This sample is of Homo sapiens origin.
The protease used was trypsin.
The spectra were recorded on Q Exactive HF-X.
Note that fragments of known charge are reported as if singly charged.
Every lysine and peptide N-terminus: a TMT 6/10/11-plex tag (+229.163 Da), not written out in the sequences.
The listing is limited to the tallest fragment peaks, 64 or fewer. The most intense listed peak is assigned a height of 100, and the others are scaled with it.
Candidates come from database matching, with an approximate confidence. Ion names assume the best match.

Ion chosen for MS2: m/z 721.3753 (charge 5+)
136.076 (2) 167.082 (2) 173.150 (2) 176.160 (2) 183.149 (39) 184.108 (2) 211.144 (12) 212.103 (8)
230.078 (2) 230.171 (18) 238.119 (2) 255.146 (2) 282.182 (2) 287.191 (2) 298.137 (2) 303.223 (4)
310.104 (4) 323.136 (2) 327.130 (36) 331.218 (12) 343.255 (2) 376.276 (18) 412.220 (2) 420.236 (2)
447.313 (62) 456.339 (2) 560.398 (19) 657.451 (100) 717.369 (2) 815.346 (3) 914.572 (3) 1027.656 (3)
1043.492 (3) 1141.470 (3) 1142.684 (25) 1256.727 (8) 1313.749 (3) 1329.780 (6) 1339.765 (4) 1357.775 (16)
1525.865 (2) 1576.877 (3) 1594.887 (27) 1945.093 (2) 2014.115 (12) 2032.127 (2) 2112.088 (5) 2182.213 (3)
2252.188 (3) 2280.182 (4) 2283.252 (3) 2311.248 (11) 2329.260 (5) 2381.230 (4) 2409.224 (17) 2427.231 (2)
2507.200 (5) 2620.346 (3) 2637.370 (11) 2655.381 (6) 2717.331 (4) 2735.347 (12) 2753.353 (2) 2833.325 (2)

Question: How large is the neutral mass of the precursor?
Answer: Result 3601.840 Da; calc: (m/z − 1.00728) × 5.

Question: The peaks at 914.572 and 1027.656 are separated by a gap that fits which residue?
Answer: For a gap of 113.084, the match is leucine or isoleucine (L/I), with residue mass 113.084.

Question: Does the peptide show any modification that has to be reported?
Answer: Yes (phosphorylation on S11 and phosphorylation on S15).

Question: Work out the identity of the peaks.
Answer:
internal-IP-CO	183.149
internal-PN-CO	184.108
internal-IP	211.144
internal-PN	212.103
internal-DN	230.078
cleaved tag	230.171
internal-PIA	282.182
internal-PAE	298.137
a1	303.223
internal-PND	327.130
b1	331.218
y1	376.276
y2	447.313
y3	560.398
y4	657.451
b4	914.572
b5	1027.656
b6	1142.684
b7	1256.727
a8	1329.780
b8-H2O	1339.765
b8	1357.775
b10	1525.865
b11-H3PO4	1594.887
b14-H3PO4	1945.093
b15-H3PO4	2112.088
b17-H3PO4	2280.182
b18-H3PO4	2409.224
b18	2507.200
b21-H3PO4	2735.347
b21	2833.325

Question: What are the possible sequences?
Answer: TPEKLDNTPAS(ph)PPRS(ph)PAEPNDIPIAK (almost certain)

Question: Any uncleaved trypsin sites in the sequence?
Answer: The chain stayed uncut after K4 and R14, which makes 2.

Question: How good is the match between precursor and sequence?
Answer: Expected m/z 721.3753; deviation 0.0 ppm.

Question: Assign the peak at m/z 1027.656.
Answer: m/z 1027.656 is b5: the first 5 residues (TPEKL), charge 1+.